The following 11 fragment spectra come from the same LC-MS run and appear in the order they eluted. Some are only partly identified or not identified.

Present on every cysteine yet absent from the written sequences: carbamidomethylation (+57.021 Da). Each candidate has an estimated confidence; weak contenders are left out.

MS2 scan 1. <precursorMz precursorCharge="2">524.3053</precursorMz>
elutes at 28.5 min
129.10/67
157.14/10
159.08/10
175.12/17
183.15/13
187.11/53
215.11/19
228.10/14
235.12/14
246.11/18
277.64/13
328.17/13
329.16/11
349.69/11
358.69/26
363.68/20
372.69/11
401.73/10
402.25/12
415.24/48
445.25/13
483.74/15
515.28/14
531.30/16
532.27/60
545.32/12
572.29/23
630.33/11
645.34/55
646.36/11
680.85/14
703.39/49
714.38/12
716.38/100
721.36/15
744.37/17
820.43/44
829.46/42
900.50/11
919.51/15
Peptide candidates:
#1 KVVGETMGVK, highly likely
Species: Carnobacterium maltaromaticum
Precursor neutral mass: 1046.596 Da
Matched peaks: 515.28 parent-H2O^2 | 721.36 y7 | 820.43 y8 | 919.51 y9

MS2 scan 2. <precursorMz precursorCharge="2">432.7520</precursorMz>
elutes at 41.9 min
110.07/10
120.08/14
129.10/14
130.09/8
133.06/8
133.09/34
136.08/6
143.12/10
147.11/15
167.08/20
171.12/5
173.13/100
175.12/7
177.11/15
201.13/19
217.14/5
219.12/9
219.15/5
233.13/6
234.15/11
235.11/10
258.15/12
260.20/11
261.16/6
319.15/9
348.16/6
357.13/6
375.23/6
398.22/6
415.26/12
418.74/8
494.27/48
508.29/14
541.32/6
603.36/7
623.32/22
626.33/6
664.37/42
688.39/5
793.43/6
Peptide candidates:
#1 SLGLPYSK, almost certain
Species: Carnobacterium maltaromaticum
Precursor neutral mass: 863.489 Da
Matched peaks: 129.10 y1-H2O | 130.09 y1-NH3 | 136.08 imm(Y) | 143.12 LG-CO internal | 147.11 y1 | 171.12 LG internal | 173.13 a2 | 201.13 b2 | 234.15 y2 | 258.15 b3 | 348.16 PYS internal | 494.27 y4 | 664.37 y6

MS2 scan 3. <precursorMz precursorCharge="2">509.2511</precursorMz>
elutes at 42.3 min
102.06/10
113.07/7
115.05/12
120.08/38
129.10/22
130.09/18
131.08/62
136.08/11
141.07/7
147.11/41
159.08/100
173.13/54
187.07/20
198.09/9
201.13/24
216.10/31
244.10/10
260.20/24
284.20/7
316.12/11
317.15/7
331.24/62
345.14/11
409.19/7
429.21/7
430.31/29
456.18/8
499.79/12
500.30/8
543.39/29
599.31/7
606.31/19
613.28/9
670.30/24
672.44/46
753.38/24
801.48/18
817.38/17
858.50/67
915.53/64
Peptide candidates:
#1 SLFGYQM(+15.99)R, highly likely
Species: Carnobacterium maltaromaticum
Precursor neutral mass: 1016.488 Da
Matched peaks: 120.08 imm(F) | 136.08 imm(Y) | 173.13 a2 | 201.13 b2 | 409.19 y6^2 | 606.31 y5-CH4SO | 613.28 y4 | 670.30 y5 | 753.38 y6-CH4SO | 817.38 y6
Likely also present: TGGEELVALK, charge 2, m/z 508.79; its peaks: 147.11 y1 | 159.08 b2 | 216.10 b3 | 260.20 y2 | 331.24 y3 | 345.14 b4 | 430.31 y4 | 543.39 y5 | 672.44 y6 | 801.48 y7 | 858.50 y8 | 915.53 y9

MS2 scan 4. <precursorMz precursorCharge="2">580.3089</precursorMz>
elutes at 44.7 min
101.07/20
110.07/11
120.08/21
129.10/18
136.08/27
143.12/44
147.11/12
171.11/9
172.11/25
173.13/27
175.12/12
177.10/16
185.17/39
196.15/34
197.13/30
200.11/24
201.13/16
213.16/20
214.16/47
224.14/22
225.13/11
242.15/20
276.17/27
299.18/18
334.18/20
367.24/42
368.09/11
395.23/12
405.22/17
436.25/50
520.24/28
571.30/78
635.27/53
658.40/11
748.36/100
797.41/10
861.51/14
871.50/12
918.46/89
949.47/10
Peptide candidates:
#1 QLGILDDETR, almost certain
Species: Carnobacterium maltaromaticum
Precursor neutral mass: 1158.603 Da
Matched peaks: 101.07 a1 | 143.12 LG-CO internal | 171.11 LG internal | 175.12 y1 | 214.16 a2 | 224.14 b2-H2O | 225.13 b2-NH3 | 242.15 b2 | 276.17 y2 | 299.18 b3 | 395.23 b4-NH3 | 405.22 y3 | 520.24 y4 | 571.30 parent-H2O^2 | 635.27 y5 | 748.36 y6 | 918.46 y8

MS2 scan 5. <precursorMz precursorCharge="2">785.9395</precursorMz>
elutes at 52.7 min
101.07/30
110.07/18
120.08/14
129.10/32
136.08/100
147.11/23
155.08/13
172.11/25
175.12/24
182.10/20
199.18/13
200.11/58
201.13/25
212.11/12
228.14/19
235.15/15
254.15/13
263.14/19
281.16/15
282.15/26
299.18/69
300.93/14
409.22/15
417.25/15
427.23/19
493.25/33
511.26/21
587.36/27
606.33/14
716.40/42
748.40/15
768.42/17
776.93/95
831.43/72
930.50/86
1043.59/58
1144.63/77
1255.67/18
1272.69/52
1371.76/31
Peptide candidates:
#1 QAVQTLVDEGILER, almost certain
Species: Carnobacterium maltaromaticum
Precursor neutral mass: 1569.864 Da
Matched peaks: 101.07 a1 | 172.11 a2 | 175.12 y1 | 182.10 b2-H2O | 200.11 b2 | 228.14 VQ internal | 281.16 b3-H2O | 282.15 b3-NH3 | 299.18 b3 | 409.22 b4-H2O | 417.25 y3 | 511.26 b5-NH3 | 587.36 y5 | 716.40 y6 | 776.93 parent-H2O^2 | 831.43 y7 | 930.50 y8 | 1043.59 y9 | 1144.63 y10 | 1255.67 y11-NH3 | 1272.69 y11 | 1371.76 y12

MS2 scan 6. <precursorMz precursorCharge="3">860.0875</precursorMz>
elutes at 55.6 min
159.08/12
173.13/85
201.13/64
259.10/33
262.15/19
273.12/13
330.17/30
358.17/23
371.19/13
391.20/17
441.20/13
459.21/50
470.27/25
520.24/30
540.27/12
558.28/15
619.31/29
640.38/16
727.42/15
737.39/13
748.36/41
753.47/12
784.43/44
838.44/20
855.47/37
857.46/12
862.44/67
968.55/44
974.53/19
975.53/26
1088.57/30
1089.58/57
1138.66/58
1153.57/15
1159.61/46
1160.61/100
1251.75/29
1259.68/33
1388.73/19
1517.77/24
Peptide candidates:
#1 TGNPLMLHELFNDEETGYQEIK, about even
Precursor neutral mass: 2577.241 Da
Matched peaks: 159.08 b2 | 273.12 b3 | 737.39 y6 | 838.44 y7 | 1088.57 b10-H2O | 1153.57 y19^2
Likely also present: TVEEVANLLEVEESR, charge 2, m/z 858.94; its peaks: 201.13 b2 | 262.15 y2 | 330.17 b3 | 391.20 y3 | 459.21 b4 | 520.24 y4 | 558.28 b5 | 619.31 y5 | 748.36 y6 | 974.53 y8 | 1159.61 y10

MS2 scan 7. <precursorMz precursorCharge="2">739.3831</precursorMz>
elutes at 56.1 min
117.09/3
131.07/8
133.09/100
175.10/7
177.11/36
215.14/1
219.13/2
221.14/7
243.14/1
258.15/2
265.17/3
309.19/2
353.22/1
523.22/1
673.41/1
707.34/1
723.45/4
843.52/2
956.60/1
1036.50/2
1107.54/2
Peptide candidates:
#1 SGLLASEIALGCMR, highly likely
Species: Carnobacterium maltaromaticum
Precursor neutral mass: 1476.752 Da
Matched peaks: 258.15 b3 | 353.22 b4-H2O | 523.22 y4 | 707.34 y6 | 1036.50 y9 | 1107.54 y10

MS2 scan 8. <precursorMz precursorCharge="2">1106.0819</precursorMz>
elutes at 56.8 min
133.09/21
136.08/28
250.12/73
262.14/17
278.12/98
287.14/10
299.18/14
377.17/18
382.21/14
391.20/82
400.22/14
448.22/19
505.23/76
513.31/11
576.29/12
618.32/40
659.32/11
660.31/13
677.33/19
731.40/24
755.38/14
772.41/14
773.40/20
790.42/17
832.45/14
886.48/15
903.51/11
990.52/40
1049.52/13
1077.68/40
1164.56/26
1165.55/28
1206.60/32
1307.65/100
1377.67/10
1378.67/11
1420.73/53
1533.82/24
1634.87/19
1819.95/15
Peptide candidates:
#1 NYIGQTLITTDGTTLLGADDK via the M+1 peak, highly likely
Precursor neutral mass: 2210.149 Da (M+1 peak)
Matched peaks: 136.08 imm(Y) | 250.12 a2 | 262.14 y2 | 278.12 b2 | 287.14 GQT internal | 299.18 IGQ internal | 377.17 y3 | 391.20 b3 | 400.22 IGQT internal | 505.23 y5 | 576.29 b5 | 618.32 y6 | 659.32 b6-H2O | 660.31 b6-NH3 | 677.33 b6 | 731.40 y7 | 772.41 b7-H2O | 773.40 b7-NH3 | 790.42 b7 | 832.45 y8 | 886.48 b8-NH3 | 903.51 b8 | 990.52 y10 | 1206.60 y12 | 1307.65 y13 | 1420.73 y14 | 1533.82 y15 | 1634.87 y16 | 1819.95 y18

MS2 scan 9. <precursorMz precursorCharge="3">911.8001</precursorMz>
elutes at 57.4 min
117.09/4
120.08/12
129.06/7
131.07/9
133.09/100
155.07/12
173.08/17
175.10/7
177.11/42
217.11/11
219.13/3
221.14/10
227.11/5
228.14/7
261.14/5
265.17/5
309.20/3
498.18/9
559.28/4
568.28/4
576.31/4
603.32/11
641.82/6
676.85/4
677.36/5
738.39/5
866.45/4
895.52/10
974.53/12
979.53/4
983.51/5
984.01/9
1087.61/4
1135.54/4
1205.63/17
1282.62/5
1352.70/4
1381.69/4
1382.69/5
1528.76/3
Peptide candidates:
#1 APDSEVAGHATVFVFPELQSGNIGYK, highly likely
Species: Carnobacterium maltaromaticum
Precursor neutral mass: 2732.378 Da
Matched peaks: 120.08 imm(F) | 228.14 VAG internal | 559.28 b12-H2O^2 | 568.28 b12^2 | 603.32 y11^2 | 641.82 b13^2 | 676.85 y12^2 | 677.36 y12^2 isotope | 738.39 y7 | 866.45 y8 | 979.53 y9 | 1205.63 y11 | 1282.62 b13 | 1352.70 y12 | 1381.69 b14 | 1382.69 b14 isotope | 1528.76 b15

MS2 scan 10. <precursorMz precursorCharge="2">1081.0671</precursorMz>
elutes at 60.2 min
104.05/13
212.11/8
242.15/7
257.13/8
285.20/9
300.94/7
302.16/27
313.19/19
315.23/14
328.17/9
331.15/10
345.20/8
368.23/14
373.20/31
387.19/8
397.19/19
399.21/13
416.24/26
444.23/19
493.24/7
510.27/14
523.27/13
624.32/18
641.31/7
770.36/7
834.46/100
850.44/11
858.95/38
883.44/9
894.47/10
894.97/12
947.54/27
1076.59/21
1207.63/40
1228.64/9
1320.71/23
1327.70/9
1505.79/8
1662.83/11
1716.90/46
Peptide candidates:
#1 GLMAAPNGQIMELPITSNFR via the M+1 peak, highly likely
Precursor neutral mass: 2160.120 Da (M+1 peak)
Matched peaks: 104.05 imm(M) | 212.11 PN internal | 242.15 QI internal | 302.16 b3 | 345.20 a4 | 373.20 b4 | 397.19 PNGQ internal | 416.24 a5 | 444.23 b5 | 510.27 PNGQI internal | 523.27 y4 | 624.32 y5 | 641.31 PNGQIM internal | 834.46 y7 | 850.44 y15-NH3^2 | 858.95 y15^2 | 894.47 y16^2 | 894.97 y16^2 isotope | 947.54 y8 | 1076.59 y9 | 1207.63 y10 | 1320.71 y11 | 1505.79 y13 | 1716.90 y15

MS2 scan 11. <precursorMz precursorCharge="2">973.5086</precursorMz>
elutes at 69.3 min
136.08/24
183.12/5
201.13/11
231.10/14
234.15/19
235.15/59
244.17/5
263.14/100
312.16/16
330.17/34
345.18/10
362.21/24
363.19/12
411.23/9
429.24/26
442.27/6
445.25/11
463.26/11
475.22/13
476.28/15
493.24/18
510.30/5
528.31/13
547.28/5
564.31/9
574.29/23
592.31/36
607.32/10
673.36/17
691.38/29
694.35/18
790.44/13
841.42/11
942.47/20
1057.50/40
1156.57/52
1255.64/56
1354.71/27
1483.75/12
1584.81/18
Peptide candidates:
#1 VYVTEVVVDTFSMLESK, almost certain
Species: Carnobacterium maltaromaticum
Precursor neutral mass: 1945.003 Da
Matched peaks: 136.08 imm(Y) | 183.12 VT-H2O internal | 201.13 VT internal | 231.10 TE internal | 234.15 y2 | 235.15 a2 | 263.14 b2 | 312.16 VTE-H2O internal | 330.17 VTE internal | 345.18 y3-H2O | 362.21 b3 | 363.19 y3 | 429.24 VTEV internal | 445.25 b4-H2O | 463.26 b4 | 476.28 y4 | 493.24 YVTE internal | 564.31 a5 | 574.29 b5-H2O | 592.31 b5 | 607.32 y5 | 673.36 b6-H2O | 691.38 b6 | 694.35 y6 | 790.44 b7 | 841.42 y7 | 942.47 y8 | 1057.50 y9 | 1156.57 y10 | 1255.64 y11 | 1354.71 y12 | 1483.75 y13 | 1584.81 y14

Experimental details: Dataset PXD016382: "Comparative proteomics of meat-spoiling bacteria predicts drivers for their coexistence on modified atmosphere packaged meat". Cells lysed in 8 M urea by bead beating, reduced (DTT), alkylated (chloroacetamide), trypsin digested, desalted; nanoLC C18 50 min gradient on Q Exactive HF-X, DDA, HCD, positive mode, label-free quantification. The sample: material: bacterial cells; medium: meat simulation medium; time: exponential growth phase. The digest was prepared with trypsin. Mass spectrometer: Q Exactive HF-X. Fragmentation method: HCD.